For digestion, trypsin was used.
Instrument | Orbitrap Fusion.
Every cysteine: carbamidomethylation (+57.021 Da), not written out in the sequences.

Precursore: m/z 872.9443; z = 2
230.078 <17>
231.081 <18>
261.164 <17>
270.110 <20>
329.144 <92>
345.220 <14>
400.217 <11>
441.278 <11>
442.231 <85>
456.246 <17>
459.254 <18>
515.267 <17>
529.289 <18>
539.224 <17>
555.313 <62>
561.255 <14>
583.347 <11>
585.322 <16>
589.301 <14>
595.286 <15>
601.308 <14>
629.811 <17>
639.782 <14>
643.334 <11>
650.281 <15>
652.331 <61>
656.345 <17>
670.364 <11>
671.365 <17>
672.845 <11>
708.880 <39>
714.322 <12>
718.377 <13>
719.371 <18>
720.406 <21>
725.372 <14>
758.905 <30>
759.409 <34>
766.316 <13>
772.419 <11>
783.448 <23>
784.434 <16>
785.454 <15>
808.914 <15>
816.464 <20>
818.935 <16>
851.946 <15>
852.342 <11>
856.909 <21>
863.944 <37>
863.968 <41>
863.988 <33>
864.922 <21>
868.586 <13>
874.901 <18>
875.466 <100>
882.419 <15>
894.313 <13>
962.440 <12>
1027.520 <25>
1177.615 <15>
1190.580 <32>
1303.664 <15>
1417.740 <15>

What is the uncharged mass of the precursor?
Taking the proton mass 1.00728 off the m/z and then multiplying by 2 gives 1743.874 Da.

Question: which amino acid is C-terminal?
Arginine, i.e. R.

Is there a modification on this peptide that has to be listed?
No modification to report.

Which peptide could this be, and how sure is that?
NDVILYDELSHASIR
Estimated probability: 0.99

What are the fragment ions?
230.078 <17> b2
231.081 <18> none
261.164 <17> none
270.110 <20> none
329.144 <92> b3
345.220 <14> none
400.217 <11> none
441.278 <11> none
442.231 <85> b4
456.246 <17> none
459.254 <18> none
515.267 <17> none
529.289 <18> none
539.224 <17> none
555.313 <62> b5
561.255 <14> none
583.347 <11> none
585.322 <16> none
589.301 <14> none
595.286 <15> none
601.308 <14> none
629.811 <17> none
639.782 <14> none
643.334 <11> y11-H2O++
650.281 <15> none
652.331 <61> y11++
656.345 <17> none
670.364 <11> y6
671.365 <17> none
672.845 <11> none
708.880 <39> y12++
714.322 <12> none
718.377 <13> b6
719.371 <18> none
720.406 <21> none
725.372 <14> none
758.905 <30> none
759.409 <34> none
766.316 <13> none
772.419 <11> none
783.448 <23> y7
784.434 <16> none
785.454 <15> none
808.914 <15> none
816.464 <20> none
818.935 <16> none
851.946 <15> none
852.342 <11> none
856.909 <21> none
863.944 <37> precursor-H2O++
863.968 <41> none
863.988 <33> none
864.922 <21> none
868.586 <13> none
874.901 <18> none
875.466 <100> none
882.419 <15> none
894.313 <13> none
962.440 <12> b8
1027.520 <25> y9
1177.615 <15> none
1190.580 <32> y10
1303.664 <15> y11
1417.740 <15> none

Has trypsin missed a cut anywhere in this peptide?
No missed sites.